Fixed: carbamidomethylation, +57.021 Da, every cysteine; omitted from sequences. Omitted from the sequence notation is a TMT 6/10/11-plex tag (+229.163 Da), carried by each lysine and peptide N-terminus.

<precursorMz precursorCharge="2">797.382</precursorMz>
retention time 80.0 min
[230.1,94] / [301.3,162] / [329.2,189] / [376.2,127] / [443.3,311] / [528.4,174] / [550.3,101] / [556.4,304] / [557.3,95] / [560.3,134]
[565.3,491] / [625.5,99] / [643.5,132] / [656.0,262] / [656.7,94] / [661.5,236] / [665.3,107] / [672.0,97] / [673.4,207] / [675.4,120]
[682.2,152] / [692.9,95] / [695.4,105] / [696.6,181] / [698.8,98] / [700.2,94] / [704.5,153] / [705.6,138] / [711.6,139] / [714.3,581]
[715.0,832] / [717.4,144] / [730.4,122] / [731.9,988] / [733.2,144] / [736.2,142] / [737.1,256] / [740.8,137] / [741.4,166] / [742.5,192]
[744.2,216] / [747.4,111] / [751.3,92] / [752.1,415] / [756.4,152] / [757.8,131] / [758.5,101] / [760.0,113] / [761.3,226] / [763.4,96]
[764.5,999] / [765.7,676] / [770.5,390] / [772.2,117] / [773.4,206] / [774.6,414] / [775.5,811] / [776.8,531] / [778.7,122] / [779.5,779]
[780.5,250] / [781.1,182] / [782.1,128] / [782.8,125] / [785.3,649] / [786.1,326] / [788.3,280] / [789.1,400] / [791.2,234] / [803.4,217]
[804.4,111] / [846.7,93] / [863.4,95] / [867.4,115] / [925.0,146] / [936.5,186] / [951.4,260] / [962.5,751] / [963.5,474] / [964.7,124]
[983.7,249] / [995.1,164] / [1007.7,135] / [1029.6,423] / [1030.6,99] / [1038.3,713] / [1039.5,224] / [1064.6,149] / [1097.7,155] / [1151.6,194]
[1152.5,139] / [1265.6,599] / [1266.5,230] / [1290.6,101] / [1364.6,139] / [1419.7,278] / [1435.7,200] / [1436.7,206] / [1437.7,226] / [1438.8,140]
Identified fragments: [(1038.3, "y8"), (1265.6, "y10"), (565.3, "y4"), (1029.6, "b7"), (443.3, "b2"), (556.4, "b3"), (1419.7, "b10"), (951.4, "y7"), (1266.5, "y10 isotope"), (1039.5, "y8 isotope"), (803.4, "b5"), (773.4, "y6-18"), (1151.6, "y9"), (329.2, "b1"), (528.4, "a3"), (301.3, "a1"), (1152.5, "y9 isotope"), (643.5, "b4"), (804.4, "b5 isotope"), (1290.6, "b9"), (625.5, "b4-18"), (1030.6, "b7 isotope"), (557.3, "b3 isotope")]
Peptide: VNISCPECTER
Conf.: firm, 99%
Modifications: only the fixed ones
Formula: C61[13C]4H109N18[15N]O23S2
Theoretical neutral mass: 1592.7490 Da
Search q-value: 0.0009
From protein: E3 ubiquitin-protein ligase RNF19A (RNF19A, Q9NV58)
Position in protein: 172-182
Species: Homo sapiens
Measured neutral mass: 1592.749 Da
Order taken from the database: P6-E7, C8-T9

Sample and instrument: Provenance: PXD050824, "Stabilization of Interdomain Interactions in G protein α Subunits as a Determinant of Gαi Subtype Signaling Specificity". The origin of the sample is Homo sapiens. Proteins were proteolysed with trypsin. Measured on Orbitrap Fusion (CID). Fragments were measured at unit resolution, so match them within 0.5 m/z.